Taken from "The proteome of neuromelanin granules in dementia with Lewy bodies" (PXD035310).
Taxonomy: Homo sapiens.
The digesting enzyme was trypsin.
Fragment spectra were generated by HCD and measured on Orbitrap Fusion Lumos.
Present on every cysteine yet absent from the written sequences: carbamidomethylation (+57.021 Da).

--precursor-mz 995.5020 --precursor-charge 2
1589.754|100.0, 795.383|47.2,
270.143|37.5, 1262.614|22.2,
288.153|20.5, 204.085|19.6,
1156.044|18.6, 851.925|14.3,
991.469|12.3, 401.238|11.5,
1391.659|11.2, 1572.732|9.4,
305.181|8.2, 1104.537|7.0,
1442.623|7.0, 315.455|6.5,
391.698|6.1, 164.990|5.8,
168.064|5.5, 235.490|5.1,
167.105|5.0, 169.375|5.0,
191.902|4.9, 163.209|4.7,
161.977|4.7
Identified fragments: 305.181 y3 +ASK; 991.469 y9; 1104.537 y10 +L; 1262.614 y12 +GT; 1391.659 y13 +E; 1589.754 y15 +PT; 795.383 y15++; 851.925 y16++ +L; 288.153 b3 +STV; 401.238 b4 +L; 1572.732 y15-NH3; 270.143 b3-H2O
Interpretation: STVLPTEGTLQENVSEASK
Reliability: 0.90
Elemental formula: C83H140N22O34
Monoisotopic mass: 1988.9902 Da
Precursor error: -0.4 ppm
Matched intensity: 75%
Species: Homo sapiens
Precursor neutral mass: 1988.989 Da
Termini: one end was not made by the enzyme
Stretches of unproven order: S1-V3, P5-T6, G8-T9, Q11-E16, A17-K19